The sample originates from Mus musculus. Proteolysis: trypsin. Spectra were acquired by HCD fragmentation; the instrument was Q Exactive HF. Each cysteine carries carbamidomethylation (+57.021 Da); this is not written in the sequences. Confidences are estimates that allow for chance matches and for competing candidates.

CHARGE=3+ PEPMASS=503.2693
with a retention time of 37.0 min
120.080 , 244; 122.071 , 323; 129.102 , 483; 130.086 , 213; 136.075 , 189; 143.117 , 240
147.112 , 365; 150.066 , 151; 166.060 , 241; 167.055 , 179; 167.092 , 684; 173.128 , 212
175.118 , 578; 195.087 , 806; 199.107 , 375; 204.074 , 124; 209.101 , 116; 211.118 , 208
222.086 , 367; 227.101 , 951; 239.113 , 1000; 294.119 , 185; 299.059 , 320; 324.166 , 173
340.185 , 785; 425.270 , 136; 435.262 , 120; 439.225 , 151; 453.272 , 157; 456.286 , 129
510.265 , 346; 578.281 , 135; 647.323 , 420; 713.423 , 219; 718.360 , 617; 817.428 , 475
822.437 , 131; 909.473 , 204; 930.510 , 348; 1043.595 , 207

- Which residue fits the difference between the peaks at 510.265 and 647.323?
  Observed difference: 137.058. Matching residue: histidine (H). Residue mass: 137.059.

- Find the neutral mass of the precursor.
  Applying (m/z − 1.00728) × 3 yields 1506.786 Da.

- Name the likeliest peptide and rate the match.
  THPELLVAHAYTR
Confidence in the match: 99%
Other candidates: none

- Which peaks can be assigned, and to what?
  239.11 b2, 340.19 int(PEL), 718.36 y6, 175.12 y1, 817.43 y7, 647.32 y5, 930.51 y8, 510.27 y4, 211.12 a2, 1043.60 y9, 136.08 Imm-Y, 324.17 y5^2+, 453.27 int(PELL), 439.23 y3

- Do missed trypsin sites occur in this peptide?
  Zero missed sites.

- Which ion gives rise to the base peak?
  Ion: b2. m/z: 239.113. Corresponds to the first 2 residues (TH), charge 1+.

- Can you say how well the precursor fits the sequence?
  The calculated m/z is 503.2720, so the error is -5.5 ppm.

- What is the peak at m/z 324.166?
  m/z 324.166 is labelled y5^2+, which refers to the last 5 residues (HAYTR), charge 2+.